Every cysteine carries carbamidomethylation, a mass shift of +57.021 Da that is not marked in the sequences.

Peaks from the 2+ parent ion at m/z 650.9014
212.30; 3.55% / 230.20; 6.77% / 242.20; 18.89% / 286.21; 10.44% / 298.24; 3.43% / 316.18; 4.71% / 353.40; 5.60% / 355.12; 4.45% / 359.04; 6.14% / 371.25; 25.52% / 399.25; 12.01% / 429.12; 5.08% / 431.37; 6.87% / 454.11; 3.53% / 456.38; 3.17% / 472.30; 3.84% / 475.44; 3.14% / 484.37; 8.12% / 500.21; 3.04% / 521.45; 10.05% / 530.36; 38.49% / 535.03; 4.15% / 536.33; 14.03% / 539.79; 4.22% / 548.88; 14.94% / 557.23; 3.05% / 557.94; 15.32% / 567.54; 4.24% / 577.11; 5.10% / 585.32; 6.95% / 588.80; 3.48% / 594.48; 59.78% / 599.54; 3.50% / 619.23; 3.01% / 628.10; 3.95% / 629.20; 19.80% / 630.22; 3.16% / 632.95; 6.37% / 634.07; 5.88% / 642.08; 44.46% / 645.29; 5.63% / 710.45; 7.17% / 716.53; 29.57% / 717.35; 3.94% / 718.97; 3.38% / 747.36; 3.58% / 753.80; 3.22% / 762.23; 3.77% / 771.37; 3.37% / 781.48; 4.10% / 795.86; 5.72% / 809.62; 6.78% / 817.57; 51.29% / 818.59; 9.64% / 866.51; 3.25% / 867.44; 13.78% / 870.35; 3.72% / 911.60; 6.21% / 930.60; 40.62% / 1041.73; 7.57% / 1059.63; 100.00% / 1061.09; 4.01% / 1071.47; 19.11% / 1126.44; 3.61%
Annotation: y3 +QKR 431.37 | y4 +V 530.36 | y6 +SV 716.53 | y7 +T 817.57 | y8 +L 930.60 | y9 +E 1059.63 | y10^2 +K 594.48 | b2 +IK 242.20 | b3 +E 371.25 | b4 +L 484.37 | b5 +T 585.32 | b7 +SV 771.37 | y2-NH3 286.21 | y9-H2O^2 521.45 | a4 456.38 | p-H2O^2 642.08 | y6 M+1 717.35 | y7 M+1 818.59
Leading candidate: IKELTSVVQKR (prob. 0.99)
Modified residues: none; Formula: C57H105N17O17; Monoisotopic mass: 1299.7874 Da; Bond coverage: 7 of 10; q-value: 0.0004; Species: Caenorhabditis elegans

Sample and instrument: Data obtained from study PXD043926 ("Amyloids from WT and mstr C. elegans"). The sample derives from Caenorhabditis elegans. Young adult worms homogenized in NP-40 lysis buffer, Benzonase-treated; insoluble pellet washed, amyloids recovered in water washes and salted out with 200 mM NaCl; trypsin and chymotrypsin digestion; Orbitrap Fusion Lumos LC-MS/MS. Cleavage enzyme: trypsin. Data were collected with HCD fragmentation on Orbitrap Fusion Lumos. Expect fragment mass errors of up to 0.5 m/z.